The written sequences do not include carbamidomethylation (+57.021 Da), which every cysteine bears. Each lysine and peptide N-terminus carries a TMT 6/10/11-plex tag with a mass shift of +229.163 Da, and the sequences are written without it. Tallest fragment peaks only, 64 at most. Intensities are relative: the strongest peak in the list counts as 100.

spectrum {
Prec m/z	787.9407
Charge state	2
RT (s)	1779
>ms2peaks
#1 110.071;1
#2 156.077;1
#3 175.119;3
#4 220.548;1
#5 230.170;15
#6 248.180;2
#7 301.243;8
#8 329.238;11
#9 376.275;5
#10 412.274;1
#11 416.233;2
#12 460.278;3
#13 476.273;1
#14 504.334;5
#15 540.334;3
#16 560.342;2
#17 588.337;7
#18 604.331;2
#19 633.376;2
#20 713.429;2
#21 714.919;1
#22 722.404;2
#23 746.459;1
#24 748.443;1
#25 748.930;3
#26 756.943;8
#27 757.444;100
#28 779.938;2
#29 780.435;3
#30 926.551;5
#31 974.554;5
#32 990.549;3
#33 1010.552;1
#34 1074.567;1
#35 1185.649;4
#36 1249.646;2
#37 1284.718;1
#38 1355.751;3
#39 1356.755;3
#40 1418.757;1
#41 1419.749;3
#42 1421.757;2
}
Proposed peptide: GVSVAEQLTQASR
Probability correct: 60%
Close rivals: another sequence or form (40%)
Measured neutral mass: 1573.867 Da
Peak annotations: y1 175.119, cleaved tag 230.170

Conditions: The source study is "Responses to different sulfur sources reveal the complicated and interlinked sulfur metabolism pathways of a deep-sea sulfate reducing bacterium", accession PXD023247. Source species: Oceanidesulfovibrio marinus. Recorded for this sample: run type: fraction series; strain: CS1; material: cells. Peptides were produced with trypsin as the protease. Peptides were fragmented with HCD and the spectra were recorded on Q Exactive Plus.